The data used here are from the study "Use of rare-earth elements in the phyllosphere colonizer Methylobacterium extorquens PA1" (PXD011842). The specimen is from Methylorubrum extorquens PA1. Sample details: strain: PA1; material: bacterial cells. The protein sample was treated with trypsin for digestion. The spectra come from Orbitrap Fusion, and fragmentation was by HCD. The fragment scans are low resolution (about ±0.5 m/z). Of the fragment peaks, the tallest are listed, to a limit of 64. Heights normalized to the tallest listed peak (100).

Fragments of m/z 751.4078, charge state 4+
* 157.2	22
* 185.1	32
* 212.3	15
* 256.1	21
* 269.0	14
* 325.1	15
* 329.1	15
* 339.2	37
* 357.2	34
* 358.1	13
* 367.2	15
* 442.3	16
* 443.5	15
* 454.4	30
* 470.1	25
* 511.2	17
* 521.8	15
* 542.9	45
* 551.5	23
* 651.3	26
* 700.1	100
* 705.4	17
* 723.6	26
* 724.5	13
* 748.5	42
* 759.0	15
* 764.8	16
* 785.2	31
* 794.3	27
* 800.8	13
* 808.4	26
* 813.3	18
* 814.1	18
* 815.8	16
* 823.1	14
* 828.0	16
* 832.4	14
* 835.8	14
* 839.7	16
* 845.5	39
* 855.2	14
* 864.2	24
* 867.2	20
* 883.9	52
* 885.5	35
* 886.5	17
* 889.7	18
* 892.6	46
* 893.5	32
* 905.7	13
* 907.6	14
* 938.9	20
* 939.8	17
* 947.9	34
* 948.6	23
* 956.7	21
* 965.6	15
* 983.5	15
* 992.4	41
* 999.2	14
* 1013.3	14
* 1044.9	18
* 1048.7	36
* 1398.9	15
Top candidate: IAATLPGVLALAQGGTAVGTGLNAHPEFAER (confidence 99%)
Formula: C133H216N38O41 | Mass error: +1.2 ppm | Bond coverage: 16 of 30 | Source protein: Fumarate hydratase class II (fumC, A0AAX3W8Y6) | Organism: Methylorubrum extorquens | Stretches of unproven order: I1-A2, P6-V8, L9-A10, A17-V18, G19-A24, E27-R31
Assigned peaks: 157.2 (a2 or y1-18); 185.1 (b2); 256.1 (b3); 339.2 (b4-18); 357.2 (b4); 442.3 (a5); 470.1 (b5); 651.3 (y5); 700.1 (y13^2); 705.4 (b8-18); 723.6 (b8); 724.5 (b8 M+1); 748.5 (y6); 785.2 (y15^2); 835.8 (y16^2); 845.5 (y26^3); 864.2 (y17^2); 885.5 (y7); 886.5 (y7 M+1); 892.6 (y18^2); 907.6 (b10); 956.7 (y19^2); 992.4 (y20^2); 1048.7 (y21^2); 1398.9 (y13)